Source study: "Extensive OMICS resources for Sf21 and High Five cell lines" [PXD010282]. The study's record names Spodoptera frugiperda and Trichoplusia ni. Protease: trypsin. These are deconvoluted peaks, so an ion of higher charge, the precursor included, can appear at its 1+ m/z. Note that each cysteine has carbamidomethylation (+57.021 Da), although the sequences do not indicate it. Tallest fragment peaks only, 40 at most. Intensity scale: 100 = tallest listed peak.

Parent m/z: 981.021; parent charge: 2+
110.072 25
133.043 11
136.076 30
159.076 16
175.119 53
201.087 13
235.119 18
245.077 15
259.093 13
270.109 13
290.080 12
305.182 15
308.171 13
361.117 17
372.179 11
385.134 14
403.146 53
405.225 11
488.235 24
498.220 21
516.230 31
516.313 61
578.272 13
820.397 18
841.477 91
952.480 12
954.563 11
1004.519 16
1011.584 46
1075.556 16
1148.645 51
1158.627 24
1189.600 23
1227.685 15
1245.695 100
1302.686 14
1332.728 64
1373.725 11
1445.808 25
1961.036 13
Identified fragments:
ion	m/z
y1	175.12
y4	516.31
y7	841.48
y8	954.56
y9	1011.58
y10	1148.65
y11	1245.70
y12	1332.73
y13	1445.81
b2	159.08
b4	403.15
b5	516.23
y11-H2O	1227.69
b3-H2O	270.11
b4-H2O	385.13
b5-H2O	498.22
a5	488.24
parent	1961.04
PH internal	235.12
ED internal	245.08
HGI internal	308.17
PHGI internal	405.23
immonium H	110.07
First choice: GTEDIISPHGIPLDLLDR
Conf.: 99%
Other candidates: none
Mods: none | Chemical formula: C86H141N23O29 | Theoretical neutral mass: 1960.0266 Da | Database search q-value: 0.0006 | Precursor neutral mass: 1960.027 Da